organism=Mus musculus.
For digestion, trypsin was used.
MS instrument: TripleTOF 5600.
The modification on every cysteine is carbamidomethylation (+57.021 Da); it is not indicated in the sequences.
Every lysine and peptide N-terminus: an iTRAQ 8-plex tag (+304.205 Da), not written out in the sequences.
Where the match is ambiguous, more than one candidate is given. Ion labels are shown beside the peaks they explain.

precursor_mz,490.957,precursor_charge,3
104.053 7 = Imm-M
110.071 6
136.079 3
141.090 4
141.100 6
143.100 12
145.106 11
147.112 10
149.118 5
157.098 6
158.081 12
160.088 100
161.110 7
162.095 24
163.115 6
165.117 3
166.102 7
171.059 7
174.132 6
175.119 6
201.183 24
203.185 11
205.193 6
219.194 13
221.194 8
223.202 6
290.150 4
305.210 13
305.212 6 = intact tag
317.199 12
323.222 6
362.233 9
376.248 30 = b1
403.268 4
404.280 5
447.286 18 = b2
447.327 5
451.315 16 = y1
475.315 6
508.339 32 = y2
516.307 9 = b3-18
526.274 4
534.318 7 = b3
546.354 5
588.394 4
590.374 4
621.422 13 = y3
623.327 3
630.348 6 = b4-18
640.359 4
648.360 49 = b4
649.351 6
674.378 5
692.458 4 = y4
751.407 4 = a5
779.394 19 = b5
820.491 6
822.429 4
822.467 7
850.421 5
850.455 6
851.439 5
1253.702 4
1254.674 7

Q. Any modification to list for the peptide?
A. Nope.

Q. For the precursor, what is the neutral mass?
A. Take the m/z, subtract 1.00728, multiply what remains by 3, and you get 1469.849 Da.

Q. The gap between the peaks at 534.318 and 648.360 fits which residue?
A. A residue mass of 114.043, that of asparagine (N), matches the observed gap of 114.042.

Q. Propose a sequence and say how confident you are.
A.
1. AASNMALGK [0.99]